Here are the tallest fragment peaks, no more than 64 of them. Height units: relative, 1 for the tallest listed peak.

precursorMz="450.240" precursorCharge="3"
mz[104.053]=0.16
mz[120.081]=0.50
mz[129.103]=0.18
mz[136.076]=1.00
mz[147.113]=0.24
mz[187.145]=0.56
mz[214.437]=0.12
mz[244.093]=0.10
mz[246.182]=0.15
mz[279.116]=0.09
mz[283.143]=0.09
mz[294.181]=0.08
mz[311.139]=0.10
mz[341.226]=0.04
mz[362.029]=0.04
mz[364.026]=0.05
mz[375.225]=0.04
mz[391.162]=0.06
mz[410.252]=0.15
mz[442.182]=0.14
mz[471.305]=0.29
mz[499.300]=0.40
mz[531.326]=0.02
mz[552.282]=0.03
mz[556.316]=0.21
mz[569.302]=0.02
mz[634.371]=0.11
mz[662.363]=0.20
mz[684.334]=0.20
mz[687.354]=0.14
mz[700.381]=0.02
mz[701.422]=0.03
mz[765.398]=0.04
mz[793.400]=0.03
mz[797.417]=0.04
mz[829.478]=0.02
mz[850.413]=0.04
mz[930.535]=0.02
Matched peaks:
147.113 → y1 +K
246.182 → y2 +V
556.316 → y4 +FY
687.354 → y5 +M
850.413 → y6 +Y
341.226 → b3 +RAL
499.300 → b5 +SA
662.363 → b6 +Y
793.400 → b7 +M
129.103 → y1-H2O
410.252 → b4-H2O
471.305 → a5
634.371 → a6
279.116 → int MF
283.143 → int FY-CO
311.139 → int FY
442.182 → int YMF
104.053 → immonium M
120.081 → immonium F
136.076 → immonium Y
Proposed sequence: RALSAYMFYVK
Probability correct: 0.99
Runners-up: n/a
Elemental formula: C64H97N15O15S | Theoretical neutral mass: 1347.7009 Da | Taxon: Plasmodium falciparum | Measured neutral mass: 1347.698 Da

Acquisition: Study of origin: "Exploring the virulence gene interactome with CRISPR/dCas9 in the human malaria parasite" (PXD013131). The sample under study is from Plasmodium falciparum 3D7. Sample conditions: strain: 3D7. Digested with trypsin. Run on Q Exactive HF-X, fragmented with HCD.